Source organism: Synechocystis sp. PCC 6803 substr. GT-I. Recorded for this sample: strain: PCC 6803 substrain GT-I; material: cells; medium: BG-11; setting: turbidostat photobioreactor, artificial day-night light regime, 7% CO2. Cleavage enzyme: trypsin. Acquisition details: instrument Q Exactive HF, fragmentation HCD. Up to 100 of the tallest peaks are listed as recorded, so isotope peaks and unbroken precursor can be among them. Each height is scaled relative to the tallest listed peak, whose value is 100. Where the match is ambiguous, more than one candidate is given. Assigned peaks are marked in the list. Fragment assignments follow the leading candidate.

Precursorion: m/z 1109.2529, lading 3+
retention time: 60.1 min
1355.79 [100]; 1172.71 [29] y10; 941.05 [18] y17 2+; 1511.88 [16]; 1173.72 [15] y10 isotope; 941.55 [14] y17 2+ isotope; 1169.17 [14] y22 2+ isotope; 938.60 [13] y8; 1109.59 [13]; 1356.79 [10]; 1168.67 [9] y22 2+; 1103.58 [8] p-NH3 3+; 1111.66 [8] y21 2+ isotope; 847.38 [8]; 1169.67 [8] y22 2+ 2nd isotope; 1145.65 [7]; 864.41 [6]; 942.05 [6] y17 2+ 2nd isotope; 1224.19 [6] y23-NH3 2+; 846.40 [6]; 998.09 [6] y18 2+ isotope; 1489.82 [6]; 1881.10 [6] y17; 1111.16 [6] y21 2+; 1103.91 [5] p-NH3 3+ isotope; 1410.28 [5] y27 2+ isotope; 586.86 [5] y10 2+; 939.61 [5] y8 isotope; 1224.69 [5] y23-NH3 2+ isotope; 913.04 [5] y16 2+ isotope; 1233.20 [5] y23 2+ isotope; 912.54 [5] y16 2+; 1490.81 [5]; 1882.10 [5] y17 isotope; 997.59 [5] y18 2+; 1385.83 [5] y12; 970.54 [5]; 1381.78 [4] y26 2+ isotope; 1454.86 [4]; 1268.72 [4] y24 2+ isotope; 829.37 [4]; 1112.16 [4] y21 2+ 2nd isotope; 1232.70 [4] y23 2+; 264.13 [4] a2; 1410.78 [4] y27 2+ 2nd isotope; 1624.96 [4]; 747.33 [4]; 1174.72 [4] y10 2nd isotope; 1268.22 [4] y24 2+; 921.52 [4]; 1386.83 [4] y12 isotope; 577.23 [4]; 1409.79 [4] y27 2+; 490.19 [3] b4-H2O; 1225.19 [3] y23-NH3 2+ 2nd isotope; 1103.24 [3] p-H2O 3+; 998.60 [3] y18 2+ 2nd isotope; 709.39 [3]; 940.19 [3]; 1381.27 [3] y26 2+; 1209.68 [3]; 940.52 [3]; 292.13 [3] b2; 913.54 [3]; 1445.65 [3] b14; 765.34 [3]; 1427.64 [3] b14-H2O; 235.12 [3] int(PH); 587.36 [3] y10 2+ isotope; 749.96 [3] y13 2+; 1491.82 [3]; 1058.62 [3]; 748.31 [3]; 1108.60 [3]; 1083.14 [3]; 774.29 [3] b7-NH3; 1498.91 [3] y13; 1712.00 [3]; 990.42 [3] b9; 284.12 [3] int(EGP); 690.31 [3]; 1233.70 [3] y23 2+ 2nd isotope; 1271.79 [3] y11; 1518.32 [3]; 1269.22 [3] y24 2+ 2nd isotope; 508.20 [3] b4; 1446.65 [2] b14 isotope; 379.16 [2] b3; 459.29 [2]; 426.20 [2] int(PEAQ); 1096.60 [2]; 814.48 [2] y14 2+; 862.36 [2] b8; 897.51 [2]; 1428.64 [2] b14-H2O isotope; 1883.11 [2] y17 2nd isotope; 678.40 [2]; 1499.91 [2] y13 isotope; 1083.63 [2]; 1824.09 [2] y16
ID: QYSEGPEAQN[Deamidated]GGLIGPVELNVPHPQIVQLLK, probability 99%
Elemental formula: C149H237N39O47 | Calculated monoisotopic mass: 3324.7354 Da | Precursor error: +0.4 ppm | Backbone bonds with an ion: 17 of 30 | Protein match: peptidylprolyl isomerase (slr0208, Q55780) | Organism: Synechocystis sp. | Neutral mass: 3324.737 Da